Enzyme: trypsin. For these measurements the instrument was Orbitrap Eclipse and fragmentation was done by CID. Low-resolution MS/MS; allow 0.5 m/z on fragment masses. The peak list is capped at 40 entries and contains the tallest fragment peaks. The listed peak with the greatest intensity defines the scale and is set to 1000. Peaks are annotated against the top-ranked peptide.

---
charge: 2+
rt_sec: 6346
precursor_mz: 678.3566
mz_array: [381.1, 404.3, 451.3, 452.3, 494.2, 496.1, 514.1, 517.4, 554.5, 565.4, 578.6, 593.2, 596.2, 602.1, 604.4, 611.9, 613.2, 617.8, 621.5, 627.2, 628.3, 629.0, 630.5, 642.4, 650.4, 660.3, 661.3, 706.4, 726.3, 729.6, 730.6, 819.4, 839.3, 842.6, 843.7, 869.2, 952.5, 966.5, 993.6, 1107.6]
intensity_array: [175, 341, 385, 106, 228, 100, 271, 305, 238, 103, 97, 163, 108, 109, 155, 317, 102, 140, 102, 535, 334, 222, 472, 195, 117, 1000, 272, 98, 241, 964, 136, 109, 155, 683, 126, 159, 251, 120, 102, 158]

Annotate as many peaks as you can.
729.6,b(4)
842.6,b(5)
627.2,y(6)
630.5,b(3)
404.3,b(1)
517.4,b(2)
514.1,y(5)
952.5,y(9)
726.3,y(7)
1107.6,b(8)
839.3,y(8)
730.6,b(4) iso1
843.7,b(5) iso1
993.6,b(6)

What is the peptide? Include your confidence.
[+304.2071]-VLLVLC[+47.9847]GGDD 90%

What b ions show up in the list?
b1, b2, b3, b4, b5, b6 and b8.